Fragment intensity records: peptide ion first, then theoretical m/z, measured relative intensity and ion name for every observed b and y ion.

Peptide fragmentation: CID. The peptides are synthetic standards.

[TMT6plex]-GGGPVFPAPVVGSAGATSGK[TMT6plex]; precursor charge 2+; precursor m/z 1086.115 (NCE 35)
[344.2131,20] (b2); [376.2757,50] (y1); [401.2346,110] (b3); [433.2972,50] (y2); [498.2874,50] (b4); [520.3292,80] (y3); [597.3558,509] (b5); [621.3769,110] (y4);
[630.3615,10] (y12^2+); [692.4140,50] (y5); [714.4064,10] (y14^2+); [744.4242,819] (b6); [749.4355,170] (y6); [787.9406,30] (y15^2+); [820.4726,90] (y7); [841.4769,60] (b7);
[886.0012,30] (y17^2+); [907.5046,80] (y8); [912.5141,410] (b8); [914.5120,40] (y18^2+); [964.5261,410] (y9); [1009.5668,20] (b9); [1063.5945,250] (y10); [1108.6353,110] (b10);
[1162.6630,20] (y11); [1207.7036,160] (b11); [1259.7157,559] (y12); [1264.7251,40] (b12); [1330.7528,80] (y13); [1351.7572,40] (b13); [1422.7943,50] (b14); [1427.8055,999] (y14);
[1479.8157,10] (b15); [1550.8528,50] (b16); [1574.8740,250] (y15); [1651.9005,30] (b17); [1738.9325,20] (b18); [1770.9951,30] (y17); [1795.9540,20] (b19); [1828.0166,10] (y18)

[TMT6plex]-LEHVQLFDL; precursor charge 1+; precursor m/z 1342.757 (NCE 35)
[472.2969,100] (b2); [609.3558,230] (b3); [708.4242,320] (b4); [836.4828,410] (b5); [871.4672,70] (y7); [949.5668,450] (b6); [1000.5098,40] (y8); [1096.6353,470] (b7);
[1211.6622,999] (b8)

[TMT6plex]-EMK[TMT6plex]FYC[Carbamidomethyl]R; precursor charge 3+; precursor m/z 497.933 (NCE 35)
[175.1190,159] (y1); [335.1496,42] (y2); [359.2128,223] (b1); [424.2592,808] (b3^2+); [490.2533,21] (b2); [497.7934,106] (b4^2+); [498.2129,74] (y3); [501.7733,64] (y5^2+);
[567.2935,383] (y6^2+); [579.3251,957] (b5^2+); [645.2814,478] (y4); [659.3405,999] (b6^2+); [847.5112,21] (b3); [1002.5392,21] (y5); [1133.5797,11] (y6)

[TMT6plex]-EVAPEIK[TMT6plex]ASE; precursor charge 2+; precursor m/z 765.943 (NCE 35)
[359.2128,460] (b1); [458.2812,589] (b2); [501.7871,90] (y7^2+); [529.3184,709] (b3); [537.3057,10] (y8^2+); [586.8398,20] (y9^2+); [613.3815,509] (b7^2+); [626.3711,30] (b4);
[648.9000,480] (b8^2+); [663.3875,170] (y4); [692.4160,190] (b9^2+); [755.4137,140] (b5); [776.4716,200] (y5); [868.4977,110] (b6); [905.5141,40] (y6); [1002.5669,999] (y7);
[1073.6040,450] (y8); [1172.6724,270] (y9)

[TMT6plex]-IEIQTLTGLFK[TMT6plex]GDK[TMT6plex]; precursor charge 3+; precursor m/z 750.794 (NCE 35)
[343.2543,170] (b1); [376.2757,480] (y1); [453.2946,80] (y4^2+); [472.2969,260] (b2); [491.3027,90] (y2); [526.8289,100] (y5^2+); [548.3242,210] (y3); [583.3709,60] (y6^2+);
[585.3809,200] (b3); [611.8817,160] (y7^2+); [662.4055,170] (y8^2+); [713.4395,180] (b4); [718.9475,230] (y9^2+); [769.4713,100] (y10^2+); [814.4872,100] (b5); [833.5006,200] (y11^2+);
[852.0290,320] (b11^2+); [880.5397,100] (b12^2+); [890.0427,240] (y12^2+); [905.5820,90] (y4); [927.5712,70] (b6); [938.0532,999] (b13^2+); [954.5640,390] (y13^2+); [1028.6189,60] (b7);
[1052.6505,90] (y5); [1085.6404,60] (b8); [1165.7345,20] (y6); [1198.7245,60] (b9); [1222.7560,80] (y7); [1323.8037,50] (y8); [1345.7928,50] (b10); [1436.8877,20] (y9)

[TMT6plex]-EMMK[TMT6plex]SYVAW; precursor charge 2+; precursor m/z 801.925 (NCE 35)
[359.2128,50] (b1); [490.2533,120] (b2); [533.2955,150] (b5^2+); [614.8271,779] (b6^2+); [621.2938,30] (b3); [664.3613,789] (b7^2+); [699.8799,999] (b8^2+); [978.5517,20] (b4);
[982.5559,40] (y6); [1065.5837,20] (b5); [1113.5964,30] (y7); [1228.6470,20] (b6); [1244.6370,60] (y8); [1327.7155,20] (b7)

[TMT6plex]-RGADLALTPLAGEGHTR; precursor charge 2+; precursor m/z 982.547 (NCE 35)
[386.2713,50] (b1); [443.2928,10] (b2); [469.2462,20] (y9^2+); [470.2470,130] (y4); [514.3299,30] (b3); [599.2896,10] (y5); [611.8306,40] (y12^2+); [629.3568,759] (b4);
[654.8955,10] (b11^2+); [656.3110,30] (y6); [683.4062,10] (b12^2+); [725.8860,20] (y14^2+); [727.3482,30] (y7); [742.4409,40] (b5); [747.9275,10] (b13^2+); [776.4382,10] (b14^2+);
[789.9153,20] (y16^2+); [813.4780,30] (b6); [840.4323,10] (y8); [844.9677,40] (b15^2+); [895.4915,90] (b16^2+); [926.5621,60] (b7); [937.4850,130] (y9); [1027.6097,50] (b8);
[1038.5327,60] (y10); [1151.6167,50] (y11); [1222.6538,50] (y12); [1237.7466,30] (b10); [1308.7837,30] (b11); [1335.7379,999] (y13); [1365.8052,20] (b12); [1450.7649,40] (y14);
[1494.8478,200] (b13); [1521.8020,10] (y15); [1551.8693,30] (b14); [1578.8235,110] (y16); [1789.9758,40] (b16)

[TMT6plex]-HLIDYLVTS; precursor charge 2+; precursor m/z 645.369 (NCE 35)
[207.0975,80] (y2); [306.1660,40] (y3); [354.7157,20] (b4^2+); [419.2500,10] (y4); [436.2474,350] (b5^2+); [492.7894,919] (b6^2+); [542.3236,999] (b7^2+); [582.3134,20] (y5);
[592.8475,669] (b8^2+); [593.3973,939] (b3); [697.3403,10] (y6); [708.4242,60] (b4); [871.4875,110] (b5); [984.5716,280] (b6); [1083.6400,350] (b7)

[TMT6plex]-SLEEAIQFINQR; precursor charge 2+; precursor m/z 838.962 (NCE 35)
[303.1775,40] (y2); [317.2022,260] (b1); [417.2205,190] (y3); [430.2863,290] (b2); [495.2800,10] (y8^2+); [530.3045,200] (y4); [559.3289,779] (b3); [677.3729,410] (y5);
[688.3715,859] (b4); [759.4086,999] (b5); [805.4315,579] (y6); [872.4927,719] (b6); [918.5156,460] (y7); [989.5527,769] (y8); [1000.5513,739] (b7); [1118.5953,759] (y9);
[1147.6196,450] (b8); [1247.6378,430] (y10); [1260.7037,390] (b9); [1360.7219,360] (y11); [1374.7467,150] (b10); [1502.8052,190] (b11)